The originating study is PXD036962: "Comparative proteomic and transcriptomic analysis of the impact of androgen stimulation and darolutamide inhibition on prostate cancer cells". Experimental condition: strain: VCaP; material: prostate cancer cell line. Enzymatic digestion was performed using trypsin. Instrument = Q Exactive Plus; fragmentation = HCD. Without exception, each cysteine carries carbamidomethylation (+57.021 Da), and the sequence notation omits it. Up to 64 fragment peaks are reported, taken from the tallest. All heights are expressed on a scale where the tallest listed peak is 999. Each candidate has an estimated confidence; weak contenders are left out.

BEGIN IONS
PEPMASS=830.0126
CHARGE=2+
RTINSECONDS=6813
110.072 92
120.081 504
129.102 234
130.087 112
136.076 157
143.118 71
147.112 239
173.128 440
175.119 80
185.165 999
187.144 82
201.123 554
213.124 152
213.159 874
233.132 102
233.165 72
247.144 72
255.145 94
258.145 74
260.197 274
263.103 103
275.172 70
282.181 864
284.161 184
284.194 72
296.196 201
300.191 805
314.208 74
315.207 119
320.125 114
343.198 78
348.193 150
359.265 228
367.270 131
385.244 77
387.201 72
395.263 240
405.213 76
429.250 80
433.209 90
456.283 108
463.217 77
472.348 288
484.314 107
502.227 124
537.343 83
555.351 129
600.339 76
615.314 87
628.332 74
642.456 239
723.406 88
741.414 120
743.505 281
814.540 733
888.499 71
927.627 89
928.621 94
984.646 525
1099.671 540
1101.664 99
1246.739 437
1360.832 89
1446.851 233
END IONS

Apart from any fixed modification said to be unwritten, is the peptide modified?
Nope.

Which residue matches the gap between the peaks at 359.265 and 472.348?
Here the gap is 113.083, a match for leucine or isoleucine (L/I) with its residue mass of 113.084.

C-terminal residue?
K, lysine.

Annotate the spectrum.
y1 +K at 147.112 | y2 +L at 260.197 | y3 +V at 359.265 | y4 +L at 472.348 | y6 +GL at 642.456 | y7 +T at 743.505 | y8 +A at 814.540 | y9 +I at 927.627 | y10 +G at 984.646 | y11 +D at 1099.671 | y12 +F at 1246.739 | y14 +SL at 1446.851 | b2 +VL at 213.159 | b3 +S at 300.191 | y1-H2O at 129.102 | y1-NH3 at 130.087 | y10-NH3^2 at 484.314 | b3-H2O at 282.181 | b4-H2O at 395.263 | a2 at 185.165 | LS-CO internal at 173.128 | LS internal at 201.123 | FD internal at 263.103 | LSL-H2O internal at 296.196 | LSL internal at 314.208 | FDG internal at 320.125 | GIAT internal at 343.198 | SLF internal at 348.193 | TGLL internal at 385.244 | LFDG internal at 433.209 | SLFD internal at 463.217 | F immonium at 120.081

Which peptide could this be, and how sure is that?
VLSLFDGIATGLLVLK
Probability correct: 0.99